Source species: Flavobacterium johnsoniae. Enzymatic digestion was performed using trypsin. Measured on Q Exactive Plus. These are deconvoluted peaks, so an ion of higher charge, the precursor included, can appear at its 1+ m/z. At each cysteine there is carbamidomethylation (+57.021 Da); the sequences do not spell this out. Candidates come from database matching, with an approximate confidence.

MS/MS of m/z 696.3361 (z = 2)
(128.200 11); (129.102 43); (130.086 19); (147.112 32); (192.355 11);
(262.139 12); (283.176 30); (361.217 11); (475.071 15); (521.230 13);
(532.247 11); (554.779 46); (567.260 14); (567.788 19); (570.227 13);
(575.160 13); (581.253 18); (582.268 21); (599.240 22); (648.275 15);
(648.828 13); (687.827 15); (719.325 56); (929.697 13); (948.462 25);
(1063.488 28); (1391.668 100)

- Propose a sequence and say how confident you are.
  AGTVDTKAEQEDK - 99%

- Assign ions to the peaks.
  y1-H2O (129.102), y1-NH3 (130.086), y1 (147.112), y2 (262.139), y9^2 (532.247), parent-NH3^2 (687.827), y6 (719.325), y8 (948.462), y9 (1063.488), parent (1391.668)

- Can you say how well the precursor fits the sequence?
  That is an error of 0.0 ppm, since the calculated m/z is 696.3361.

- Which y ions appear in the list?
  y1, y2, y6, y8 and y9.